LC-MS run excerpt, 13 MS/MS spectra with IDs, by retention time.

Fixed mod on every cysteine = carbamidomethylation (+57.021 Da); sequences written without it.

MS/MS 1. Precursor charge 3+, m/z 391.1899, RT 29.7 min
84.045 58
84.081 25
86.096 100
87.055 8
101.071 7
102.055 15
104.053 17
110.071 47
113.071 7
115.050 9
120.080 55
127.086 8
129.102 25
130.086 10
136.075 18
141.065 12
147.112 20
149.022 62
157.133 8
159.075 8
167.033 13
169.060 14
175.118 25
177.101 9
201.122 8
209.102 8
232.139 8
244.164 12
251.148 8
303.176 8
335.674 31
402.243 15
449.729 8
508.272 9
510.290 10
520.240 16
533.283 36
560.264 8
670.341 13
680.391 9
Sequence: EGSDLHMVQR (confidence 0.99)
Order not shown by the fragments: E1-S3, D4-L5
Assigned peaks:
imm(L/I): 86.096
imm(E-H2O): 84.045
imm(H): 110.071
y4: 533.283
y5^2+: 335.674
y1: 175.118
imm(M): 104.053
y3: 402.243
a1: 102.055
b2-H2O: 169.060
y5: 670.341
int(LH): 251.148
y7^2+: 449.729
a2: 159.075
y2: 303.176
imm(Q): 101.071

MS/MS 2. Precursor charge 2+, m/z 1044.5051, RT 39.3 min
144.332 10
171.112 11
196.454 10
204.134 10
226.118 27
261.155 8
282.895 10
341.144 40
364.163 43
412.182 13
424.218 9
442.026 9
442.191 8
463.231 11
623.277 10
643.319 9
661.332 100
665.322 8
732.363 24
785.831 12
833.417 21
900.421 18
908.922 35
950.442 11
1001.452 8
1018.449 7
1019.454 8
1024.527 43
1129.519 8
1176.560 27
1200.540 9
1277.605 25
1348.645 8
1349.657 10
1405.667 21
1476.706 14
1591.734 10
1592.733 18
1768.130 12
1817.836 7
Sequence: VATPQDAGATGSAQTAPTVCGK (confidence 0.99)
Order not shown by the fragments: V1-A2, P4-Q5, G11-Q14, P17-T18, G21-K22
Assigned peaks:
y6: 661.332
y3: 364.163
int(PQD): 341.144
y19^2+: 908.922
int(PQ): 226.118
y12: 1176.560
y13: 1277.605
y7: 732.363
y15: 1405.667
y8: 833.417
y17 iso1: 1592.733
y16: 1476.706
int(PQDA): 412.182
y4: 463.231
b2: 171.112
y20-H2O^2+: 950.442
y14 iso1: 1349.657
y17: 1591.734
y2: 204.134
y6-H2O: 643.319
int(TPQD): 442.191
y14: 1348.645
b7-H2O: 665.322

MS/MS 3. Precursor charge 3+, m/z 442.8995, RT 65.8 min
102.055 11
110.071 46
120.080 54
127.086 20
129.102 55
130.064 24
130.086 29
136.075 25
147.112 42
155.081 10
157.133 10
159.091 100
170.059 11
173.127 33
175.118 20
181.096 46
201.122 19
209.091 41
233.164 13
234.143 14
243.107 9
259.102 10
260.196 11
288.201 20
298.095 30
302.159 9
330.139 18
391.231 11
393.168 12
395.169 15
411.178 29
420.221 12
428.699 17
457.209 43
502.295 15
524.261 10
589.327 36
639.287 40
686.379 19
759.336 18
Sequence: HCILDVSGNAIK (confidence 0.99)
Order not shown by the fragments: H1-C2, G8-A10
Assigned peaks:
y1-H2O: 129.102
imm(H): 110.071
y1: 147.112
b5: 639.287
y6: 589.327
b2: 298.095
y1-NH3: 130.086
b3: 411.178
int(SGNA): 330.139
y5: 502.295
b3-H2O: 393.168
y2: 260.196
b4: 524.261
int(SGN): 259.102
int(GNA): 243.107

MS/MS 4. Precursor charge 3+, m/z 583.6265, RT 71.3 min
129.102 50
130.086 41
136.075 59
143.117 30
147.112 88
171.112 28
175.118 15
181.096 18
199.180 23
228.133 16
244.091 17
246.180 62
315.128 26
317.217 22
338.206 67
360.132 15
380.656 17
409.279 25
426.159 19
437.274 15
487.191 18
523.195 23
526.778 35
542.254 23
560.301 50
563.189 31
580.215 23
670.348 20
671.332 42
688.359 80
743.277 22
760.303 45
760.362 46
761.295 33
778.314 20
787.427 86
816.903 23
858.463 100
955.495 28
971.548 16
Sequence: MGGNYGPTIAVQNEAVK (confidence 0.99)
Order not shown by the fragments: M1-N4, P7-T8, N13-E14
Assigned peaks:
y8: 858.463
y1: 147.112
y7: 787.427
y6: 688.359
y2: 246.180
imm(Y): 136.075
y5: 560.301
y1-H2O: 129.102
b8-H2O: 760.303
y6-NH3: 671.332
y1-NH3: 130.086
b8-NH3: 761.295
b6-NH3: 563.189
int(AV-CO): 143.117
int(AV): 171.112
int(NEA): 315.128
b6: 580.215
b5: 523.195
y3: 317.217
b8: 778.314
y6-H2O: 670.348
int(NE): 244.091
y9: 971.548
int(VQ): 228.133
b4: 360.132

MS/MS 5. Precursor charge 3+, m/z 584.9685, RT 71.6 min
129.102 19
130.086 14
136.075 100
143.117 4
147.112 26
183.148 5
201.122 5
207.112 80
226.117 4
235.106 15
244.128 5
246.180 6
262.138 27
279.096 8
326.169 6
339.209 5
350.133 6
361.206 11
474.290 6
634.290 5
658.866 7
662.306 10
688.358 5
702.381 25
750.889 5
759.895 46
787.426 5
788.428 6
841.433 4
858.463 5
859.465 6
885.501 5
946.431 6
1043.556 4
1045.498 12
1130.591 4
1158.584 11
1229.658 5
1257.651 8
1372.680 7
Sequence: AYDSFQRPSAGVLVDK (confidence 0.99)
Order not shown by the fragments: F5-R7, P8-V12
Assigned peaks:
imm(Y): 136.075
a2: 207.112
y14^2+: 759.895
y2: 262.138
y1: 147.112
y13^2+: 702.381
y1-H2O: 129.102
b2: 235.106
y1-NH3: 130.086
y3: 361.206
int(YD): 279.096
y12^2+: 658.866
y4: 474.290
b3: 350.133
y9: 885.501
y14-H2O^2+: 750.889
y2-H2O: 244.128
y15^2+: 841.433

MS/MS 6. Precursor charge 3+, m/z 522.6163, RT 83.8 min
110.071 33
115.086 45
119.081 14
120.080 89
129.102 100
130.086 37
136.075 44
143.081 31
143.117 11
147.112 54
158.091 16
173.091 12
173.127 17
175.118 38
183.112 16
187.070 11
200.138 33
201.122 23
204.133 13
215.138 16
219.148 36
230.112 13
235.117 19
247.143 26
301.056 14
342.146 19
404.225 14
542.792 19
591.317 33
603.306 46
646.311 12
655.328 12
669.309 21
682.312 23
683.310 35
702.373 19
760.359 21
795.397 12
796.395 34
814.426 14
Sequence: AAELPHMDIEALKK (confidence 0.90)
Order not shown by the fragments: E3-L4, H6-L12
Assigned peaks:
y1-H2O: 129.102
y1: 147.112
a2: 115.086
y1-NH3: 130.086
imm(H): 110.071
y10^2+: 591.317
b2: 143.081
y9^2+: 542.792
b12^2+: 646.311

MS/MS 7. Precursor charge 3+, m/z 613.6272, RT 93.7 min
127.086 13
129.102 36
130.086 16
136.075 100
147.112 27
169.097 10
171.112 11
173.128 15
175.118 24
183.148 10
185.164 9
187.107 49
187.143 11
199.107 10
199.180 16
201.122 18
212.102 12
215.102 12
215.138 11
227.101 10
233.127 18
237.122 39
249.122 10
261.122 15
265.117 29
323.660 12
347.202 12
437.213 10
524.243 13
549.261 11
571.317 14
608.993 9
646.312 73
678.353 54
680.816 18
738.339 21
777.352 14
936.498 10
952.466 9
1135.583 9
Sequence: TYITPPGQGFMPSDTAR (confidence 0.90)
Order not shown by the fragments: T1-Y2, I3-T4, P5-F10, S13-D14, T15-A16
Assigned peaks:
imm(Y): 136.075
y6: 646.312
a2: 237.122
b2: 265.117
y1: 175.118
y13^2+: 680.816
y7: 777.352
y6^2+: 323.660
y3: 347.202
int(IT-CO): 187.143
y5: 549.261
int(TP-CO): 171.112
int(IT): 215.138
int(TP): 199.107
int(PPGQG): 437.213

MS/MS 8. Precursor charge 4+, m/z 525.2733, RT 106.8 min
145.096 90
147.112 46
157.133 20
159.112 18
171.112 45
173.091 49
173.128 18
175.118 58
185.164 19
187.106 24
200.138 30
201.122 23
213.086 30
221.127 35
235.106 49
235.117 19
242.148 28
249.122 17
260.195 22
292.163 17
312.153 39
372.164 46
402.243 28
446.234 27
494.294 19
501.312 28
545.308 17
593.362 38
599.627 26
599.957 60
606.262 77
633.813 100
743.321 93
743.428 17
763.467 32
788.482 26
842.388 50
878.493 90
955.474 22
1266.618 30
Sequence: GLLQEYKPDVIVHCAAER (confidence 0.90)
Order not shown by the fragments: G1-L2, L3-K7, P8-V10, A15-E17
Assigned peaks:
y11^2+: 633.813
y6: 743.321
y5: 606.262
y1: 175.118
y7: 842.388
y6^2+: 372.164
b2: 171.112
int(PDV): 312.153
y11: 1266.618
y4: 446.234
y8: 955.474

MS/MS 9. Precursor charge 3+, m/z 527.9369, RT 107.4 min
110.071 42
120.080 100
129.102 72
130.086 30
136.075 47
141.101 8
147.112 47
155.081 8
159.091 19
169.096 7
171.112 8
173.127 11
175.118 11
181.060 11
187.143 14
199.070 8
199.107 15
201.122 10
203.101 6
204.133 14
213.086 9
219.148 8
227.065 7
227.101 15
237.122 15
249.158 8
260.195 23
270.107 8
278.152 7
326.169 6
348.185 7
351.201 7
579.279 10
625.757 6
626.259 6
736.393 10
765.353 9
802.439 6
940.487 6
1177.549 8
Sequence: LYKPDLSWDSVMK (confidence 0.90)
Order not shown by the fragments: L1-K3, P4-S7, D9-V11
Assigned peaks:
y1-H2O: 129.102
y1: 147.112
imm(Y): 136.075
y1-NH3: 130.086
imm(W): 159.091
y5: 579.279
y6: 765.353
y10: 1177.549
a2: 249.158
y2: 278.152
int(PDL): 326.169

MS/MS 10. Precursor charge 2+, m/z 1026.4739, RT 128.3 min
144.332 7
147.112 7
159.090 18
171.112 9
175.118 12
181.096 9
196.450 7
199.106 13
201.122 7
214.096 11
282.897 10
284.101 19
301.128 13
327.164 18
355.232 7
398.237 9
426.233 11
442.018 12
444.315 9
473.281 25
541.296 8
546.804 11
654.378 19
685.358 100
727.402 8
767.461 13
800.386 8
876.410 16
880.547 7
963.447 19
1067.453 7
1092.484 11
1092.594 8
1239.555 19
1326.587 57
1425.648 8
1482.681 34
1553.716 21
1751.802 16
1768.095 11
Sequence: WNPTAGVSFEYDPDNALR (confidence 0.99)
Order not shown by the fragments: W1-N2, P3-T4, P13-D14, N15-L17
Assigned peaks:
y6: 685.358
y11: 1326.587
y13: 1482.681
y4: 473.281
y14: 1553.716
y10: 1239.555
y8: 963.447
b2-NH3: 284.101
int(PTAG): 327.164
imm(W): 159.090
y16^2+: 876.410
y16: 1751.802
b2: 301.128
int(PT): 199.106
y1: 175.118
y9: 1092.484
int(PTAGV): 426.233
int(PT-CO): 171.112
int(PT-H2O): 181.096
y12: 1425.648
y7: 800.386

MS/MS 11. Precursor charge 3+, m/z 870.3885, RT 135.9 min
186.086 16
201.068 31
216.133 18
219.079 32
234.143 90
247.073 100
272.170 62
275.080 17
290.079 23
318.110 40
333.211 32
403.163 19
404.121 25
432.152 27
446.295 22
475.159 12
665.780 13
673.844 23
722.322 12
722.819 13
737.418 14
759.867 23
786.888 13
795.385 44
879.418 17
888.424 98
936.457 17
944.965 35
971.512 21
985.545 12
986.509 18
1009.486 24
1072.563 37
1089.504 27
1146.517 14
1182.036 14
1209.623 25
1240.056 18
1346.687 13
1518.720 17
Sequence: MDANCEIWAGDHHTSFSGFLVSK (confidence 0.99)
Order not shown by the fragments: M1-D2, G10-D11, S15-F16, S17-F19, S22-K23
Assigned peaks:
b2: 247.073
y16^2+: 888.424
y2: 234.143
y15^2+: 795.385
b3: 318.110
y10: 1072.563
y17^2+: 944.965
a2: 219.079
y3: 333.211
b4: 432.152
y19^2+: 1089.504
y11: 1209.623
int(NCE): 404.121
y18^2+: 1009.486
y12^2+: 673.844
int(CE): 290.079
y14^2+: 759.867
y4: 446.295
y9: 971.512
int(CEI): 403.163
y2-H2O: 216.133
y16-H2O^2+: 879.418
y17-NH3^2+: 936.457
y14: 1518.720
int(NC): 275.080
int(AN): 186.086
y21^2+: 1182.036
y20^2+: 1146.517
y7: 737.418
y12: 1346.687
int(ANCE): 475.159

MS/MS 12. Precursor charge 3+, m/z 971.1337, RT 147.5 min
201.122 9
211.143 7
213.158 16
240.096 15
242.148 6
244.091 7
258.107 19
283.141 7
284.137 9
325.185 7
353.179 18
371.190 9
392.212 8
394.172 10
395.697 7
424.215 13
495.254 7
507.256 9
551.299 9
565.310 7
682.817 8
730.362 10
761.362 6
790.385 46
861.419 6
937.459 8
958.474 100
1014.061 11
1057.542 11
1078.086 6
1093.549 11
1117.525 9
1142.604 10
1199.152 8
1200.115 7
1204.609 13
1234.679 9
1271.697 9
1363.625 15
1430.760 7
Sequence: IVSSASTDLQDYTYYFVPAPWLSCK (confidence 0.90)
Order not shown by the fragments: I1-V2, S3-D8, L9-D11, Y12-Y15, P20-W21, S23-K25
Assigned peaks:
y8: 958.474
y6: 790.385
b2: 213.158
b13-H2O: 1363.625
y10: 1204.609
y9: 1057.542
y3: 394.172
int(PW): 284.137
b11: 1117.525
int(LS): 201.122
y4: 507.256
int(QD): 244.091
y6^2+: 395.697
int(PAPWL): 565.310
y7: 861.419
int(LQ): 242.148
b8: 761.362

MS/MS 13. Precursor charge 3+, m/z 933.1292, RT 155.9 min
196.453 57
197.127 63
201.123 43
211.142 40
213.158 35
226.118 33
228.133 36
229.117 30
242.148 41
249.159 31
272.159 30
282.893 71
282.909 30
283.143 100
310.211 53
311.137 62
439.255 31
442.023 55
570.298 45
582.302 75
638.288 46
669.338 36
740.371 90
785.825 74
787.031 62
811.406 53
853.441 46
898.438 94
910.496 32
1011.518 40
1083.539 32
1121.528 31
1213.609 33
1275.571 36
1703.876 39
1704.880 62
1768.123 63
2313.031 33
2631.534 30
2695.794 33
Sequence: YLYDQLATFCPIVMALSAASPFYR (confidence 0.90)
Order not shown by the fragments: Y1-C10, P11-V13, M14-A15, P21-R24
Assigned peaks:
y4-NH3^2+: 283.143
y8: 898.438
y6: 740.371
y4: 582.302
int(PIV): 310.211
y7: 811.406
y9: 1011.518
b10: 1275.571
y5: 669.338
y11: 1213.609
a2: 249.159
int(ALS): 272.159

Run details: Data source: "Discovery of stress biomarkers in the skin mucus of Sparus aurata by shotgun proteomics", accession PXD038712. Sample: Sparus aurata. Proteolysis was carried out with trypsin. Source instrument: Q Exactive.